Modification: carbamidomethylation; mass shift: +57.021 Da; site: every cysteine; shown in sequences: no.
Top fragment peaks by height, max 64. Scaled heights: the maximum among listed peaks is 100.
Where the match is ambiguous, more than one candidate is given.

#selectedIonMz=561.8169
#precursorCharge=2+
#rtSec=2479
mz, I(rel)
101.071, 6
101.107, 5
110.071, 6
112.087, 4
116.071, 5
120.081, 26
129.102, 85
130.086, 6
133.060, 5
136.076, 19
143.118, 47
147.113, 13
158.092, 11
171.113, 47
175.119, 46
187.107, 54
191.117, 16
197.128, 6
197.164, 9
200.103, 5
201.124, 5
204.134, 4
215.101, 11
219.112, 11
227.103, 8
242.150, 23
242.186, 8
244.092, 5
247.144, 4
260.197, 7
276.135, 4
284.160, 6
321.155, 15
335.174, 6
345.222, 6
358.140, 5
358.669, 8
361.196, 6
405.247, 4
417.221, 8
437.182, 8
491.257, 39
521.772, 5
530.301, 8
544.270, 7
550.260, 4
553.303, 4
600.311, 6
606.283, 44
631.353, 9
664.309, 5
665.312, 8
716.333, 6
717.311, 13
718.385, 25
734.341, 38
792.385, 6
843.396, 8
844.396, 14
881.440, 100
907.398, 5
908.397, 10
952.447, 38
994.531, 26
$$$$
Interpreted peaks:
881.440 y8
175.119 y1
994.531 y9
718.385 y7
242.150 LAG internal
136.076 imm(Y)
158.092 y1-NH3
631.353 y6
242.186 b2
417.221 y4
530.301 y5
101.107 a1
553.303 parent-NH3^2+
405.247 b3
112.087 imm(R-NH3)
Peptide candidates:
#1 KIYSTLAGNR (prob. 99%)
PTMs: none; Calculated monoisotopic mass: 1121.6193 Da; Precursor error: -0.1 ppm; From protein: Electrogenic aspartate/glutamate antiporter SLC25A13, mitochondrial (Slc25a13, Q9QXX4); Position in protein: 235-244; Organism: Mus musculus; Measured neutral mass: 1121.619 Da

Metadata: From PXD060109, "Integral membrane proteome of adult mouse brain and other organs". The analysed material came from Mus musculus. The sample: genotype: wild type; material: lung; extract: integral membrane fraction (carbonate-extracted); time: adult. Protease: trypsin.